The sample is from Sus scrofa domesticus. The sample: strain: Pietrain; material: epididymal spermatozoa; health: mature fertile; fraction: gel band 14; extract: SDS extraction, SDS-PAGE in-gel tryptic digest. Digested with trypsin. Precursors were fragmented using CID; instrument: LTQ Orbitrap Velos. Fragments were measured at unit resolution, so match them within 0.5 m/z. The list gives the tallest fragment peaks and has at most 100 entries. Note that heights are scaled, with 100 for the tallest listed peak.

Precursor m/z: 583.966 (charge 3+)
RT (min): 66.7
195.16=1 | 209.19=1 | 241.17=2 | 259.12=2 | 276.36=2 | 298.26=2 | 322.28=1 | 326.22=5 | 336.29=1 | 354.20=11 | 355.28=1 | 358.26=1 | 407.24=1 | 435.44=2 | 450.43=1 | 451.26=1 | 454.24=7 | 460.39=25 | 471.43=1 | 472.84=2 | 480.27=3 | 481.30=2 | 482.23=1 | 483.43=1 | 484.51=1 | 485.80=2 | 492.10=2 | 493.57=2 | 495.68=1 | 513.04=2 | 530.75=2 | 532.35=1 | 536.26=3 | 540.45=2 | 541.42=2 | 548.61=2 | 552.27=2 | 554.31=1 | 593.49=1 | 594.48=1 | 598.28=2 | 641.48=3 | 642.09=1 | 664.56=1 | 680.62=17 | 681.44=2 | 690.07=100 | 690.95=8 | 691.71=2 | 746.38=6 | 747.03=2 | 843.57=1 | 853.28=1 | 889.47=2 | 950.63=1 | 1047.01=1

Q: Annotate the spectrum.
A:
- y3, 480.27
- y5, 680.62
- y7++, 472.84
- y11++, 690.07
- y11+++, 460.39
- y12++, 746.38
- b8++, 454.24
- b9++, 536.26
- b3-H2O, 354.20
- b3-H2O isotope, 355.28
- y5 isotope, 681.44

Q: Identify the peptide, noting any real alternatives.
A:
1. EEIPLSHTYSIFWK [0.99]

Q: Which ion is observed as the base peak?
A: m/z 690.07: y11++, the last 11 residues (PLSHTYSIFWK), charge 2+.